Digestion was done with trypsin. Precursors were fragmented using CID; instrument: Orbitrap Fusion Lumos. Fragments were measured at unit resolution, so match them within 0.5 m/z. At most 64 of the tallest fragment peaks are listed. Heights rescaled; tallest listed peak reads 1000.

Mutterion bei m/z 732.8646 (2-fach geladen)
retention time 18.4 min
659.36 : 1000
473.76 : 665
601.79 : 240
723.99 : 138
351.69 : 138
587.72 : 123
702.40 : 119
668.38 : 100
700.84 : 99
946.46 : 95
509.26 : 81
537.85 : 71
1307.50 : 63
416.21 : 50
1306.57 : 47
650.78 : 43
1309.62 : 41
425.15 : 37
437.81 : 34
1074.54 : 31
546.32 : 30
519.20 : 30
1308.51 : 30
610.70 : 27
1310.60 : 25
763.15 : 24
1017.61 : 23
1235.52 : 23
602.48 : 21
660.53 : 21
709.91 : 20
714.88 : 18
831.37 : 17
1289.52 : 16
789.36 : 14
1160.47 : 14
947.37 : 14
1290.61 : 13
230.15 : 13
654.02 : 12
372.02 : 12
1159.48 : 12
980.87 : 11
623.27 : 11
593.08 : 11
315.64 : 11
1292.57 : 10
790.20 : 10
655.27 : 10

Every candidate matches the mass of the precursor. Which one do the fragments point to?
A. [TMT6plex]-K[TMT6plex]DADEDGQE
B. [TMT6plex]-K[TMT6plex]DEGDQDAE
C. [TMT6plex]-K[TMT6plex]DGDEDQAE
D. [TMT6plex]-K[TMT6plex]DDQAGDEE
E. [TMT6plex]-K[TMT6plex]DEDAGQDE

[TMT6plex]-K[TMT6plex]DEDAGQDE (E).

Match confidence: 99%
Labelled peaks:
mz,ion
473.76,b4 2+
509.26,b5 2+
519.20,y5
537.85,b6 2+
601.79,b7 2+
659.36,b8 2+
702.40,b2
723.99,prec-H2O 2+
763.15,y7
946.46,b4
947.37,b4 iso1
1017.61,b5
1074.54,b6